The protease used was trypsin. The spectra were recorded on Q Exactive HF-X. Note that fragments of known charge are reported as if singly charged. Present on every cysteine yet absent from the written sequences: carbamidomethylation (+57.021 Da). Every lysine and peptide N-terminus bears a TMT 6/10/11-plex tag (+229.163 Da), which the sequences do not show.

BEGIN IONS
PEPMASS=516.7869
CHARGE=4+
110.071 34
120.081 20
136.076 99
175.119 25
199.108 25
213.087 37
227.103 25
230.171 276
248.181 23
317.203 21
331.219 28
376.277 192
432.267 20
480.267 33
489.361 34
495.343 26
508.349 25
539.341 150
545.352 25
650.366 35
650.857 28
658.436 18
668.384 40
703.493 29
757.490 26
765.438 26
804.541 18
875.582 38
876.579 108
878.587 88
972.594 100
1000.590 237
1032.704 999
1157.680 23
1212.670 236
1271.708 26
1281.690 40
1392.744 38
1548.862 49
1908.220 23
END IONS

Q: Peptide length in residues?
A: Residue count: 11.

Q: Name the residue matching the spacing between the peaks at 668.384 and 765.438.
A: The gap amounts to 97.054; the matching residue is proline (P) at residue mass 97.053.

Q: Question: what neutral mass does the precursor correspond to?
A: 2063.118 Da, found by subtracting 1.00728 from the m/z and multiplying the difference by 4.

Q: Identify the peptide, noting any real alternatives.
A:
#1 SYYKPDSPEYK, 0.99

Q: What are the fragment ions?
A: 230.171 -> whole tag, 1000.590 -> b4, 1212.670 -> b6, 376.277 -> y1, 539.341 -> y2, 972.594 -> a4, 136.076 -> immonium Y, 1281.690 -> b7-H2O, 668.384 -> y3, 480.267 -> b2, 765.438 -> y4, 317.203 -> b1

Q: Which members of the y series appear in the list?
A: y1, y2, y3 and y4.

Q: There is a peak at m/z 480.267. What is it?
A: Peak m/z 480.267 -> b2: the first 2 residues (SY), charge 1+.

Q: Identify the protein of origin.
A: Protein polybromo-1 (PBRM1, Q86U86), residues 125 to 135.